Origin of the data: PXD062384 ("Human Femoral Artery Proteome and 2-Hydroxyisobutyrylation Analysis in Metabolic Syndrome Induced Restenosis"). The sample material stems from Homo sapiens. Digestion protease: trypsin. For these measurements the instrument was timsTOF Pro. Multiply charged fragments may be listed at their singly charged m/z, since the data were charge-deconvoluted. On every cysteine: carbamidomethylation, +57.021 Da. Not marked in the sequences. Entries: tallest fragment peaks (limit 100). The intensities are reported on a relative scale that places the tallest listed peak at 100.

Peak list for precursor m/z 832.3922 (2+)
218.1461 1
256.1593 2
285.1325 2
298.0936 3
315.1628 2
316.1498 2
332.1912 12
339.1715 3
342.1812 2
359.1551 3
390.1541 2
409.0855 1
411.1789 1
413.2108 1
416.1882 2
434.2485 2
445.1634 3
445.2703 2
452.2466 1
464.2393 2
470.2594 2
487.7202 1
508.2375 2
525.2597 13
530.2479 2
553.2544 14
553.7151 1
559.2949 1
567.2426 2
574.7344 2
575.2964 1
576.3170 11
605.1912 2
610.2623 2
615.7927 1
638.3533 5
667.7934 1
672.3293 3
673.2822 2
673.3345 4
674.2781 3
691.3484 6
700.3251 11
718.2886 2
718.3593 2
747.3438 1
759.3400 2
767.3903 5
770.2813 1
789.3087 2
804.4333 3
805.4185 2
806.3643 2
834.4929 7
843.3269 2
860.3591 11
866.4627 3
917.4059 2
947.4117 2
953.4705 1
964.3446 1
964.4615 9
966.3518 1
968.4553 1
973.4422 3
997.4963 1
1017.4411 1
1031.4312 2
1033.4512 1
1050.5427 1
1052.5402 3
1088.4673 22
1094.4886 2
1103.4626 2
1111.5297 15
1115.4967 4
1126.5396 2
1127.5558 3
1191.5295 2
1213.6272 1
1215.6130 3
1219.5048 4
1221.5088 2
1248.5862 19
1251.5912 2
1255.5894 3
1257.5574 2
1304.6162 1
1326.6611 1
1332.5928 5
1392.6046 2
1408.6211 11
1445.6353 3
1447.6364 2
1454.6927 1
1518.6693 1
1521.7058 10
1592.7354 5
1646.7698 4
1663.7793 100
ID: AALCHFCIDMLNAK, secure, 99%
Molecular formula: C71H114N20O20S3
Error: +1.1 ppm
Share of listed intensity explained: 69%
Bonds covered: 13 of 13
Source protein: Alpha-soluble NSF attachment protein (NAPA, P54920)
Position in protein: 209-222
Organism: Homo sapiens
Stretches of unproven order: none
Fragment assignments:
y2 218.1461
HF internal 285.1325
y3-NH3 315.1628
y3 332.1912
LCH internal 411.1789
CHF internal 445.1634
y4 445.2703
a5 525.2597
b5 553.2544
y5-NH3 559.2949
y5 576.3170
b10(2+) 610.2623
y10-H2O(2+) 615.7927
a6 672.3293
y6-H2O 673.3345
y6 691.3484
b6 700.3251
b13(2+) 759.3400
y7 804.4333
b7 860.3591
y8 964.4615
b8 973.4422
b9 1088.4673
y9-NH3 1094.4886
y9 1111.5297
b10 1219.5048
y10 1248.5862
b11 1332.5928
y11 1408.6211
y12 1521.7058
y13 1592.7354
precursor 1663.7793